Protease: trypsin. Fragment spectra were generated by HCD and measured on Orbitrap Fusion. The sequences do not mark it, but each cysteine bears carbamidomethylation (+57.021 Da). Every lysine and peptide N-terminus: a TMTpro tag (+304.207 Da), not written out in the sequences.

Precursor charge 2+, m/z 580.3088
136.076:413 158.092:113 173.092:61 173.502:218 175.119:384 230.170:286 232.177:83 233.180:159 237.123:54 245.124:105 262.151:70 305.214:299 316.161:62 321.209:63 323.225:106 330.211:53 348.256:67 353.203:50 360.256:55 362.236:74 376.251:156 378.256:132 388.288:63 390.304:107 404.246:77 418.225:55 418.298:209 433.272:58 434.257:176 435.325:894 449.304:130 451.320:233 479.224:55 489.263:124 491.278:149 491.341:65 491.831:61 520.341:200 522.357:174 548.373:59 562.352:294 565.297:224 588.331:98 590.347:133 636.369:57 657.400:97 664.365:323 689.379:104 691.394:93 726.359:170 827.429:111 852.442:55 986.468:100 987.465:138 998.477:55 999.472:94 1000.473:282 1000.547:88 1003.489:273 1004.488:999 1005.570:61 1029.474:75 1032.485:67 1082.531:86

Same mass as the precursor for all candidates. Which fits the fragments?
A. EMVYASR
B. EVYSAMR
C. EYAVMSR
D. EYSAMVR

Option: A; peptide: EMVYASR.

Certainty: secure, 98%
Marked peaks: 175.119 y_1, 262.151 y_2, 726.359 y_6, 434.257 b_1, 565.297 b_2, 664.365 b_3, 827.429 b_4, 158.092 y_1-17, 245.124 y_2-17, 316.161 y_3-17, 479.224 y_4-17, 636.369 a_3, 136.076 imm. Y, 305.214 cleaved tag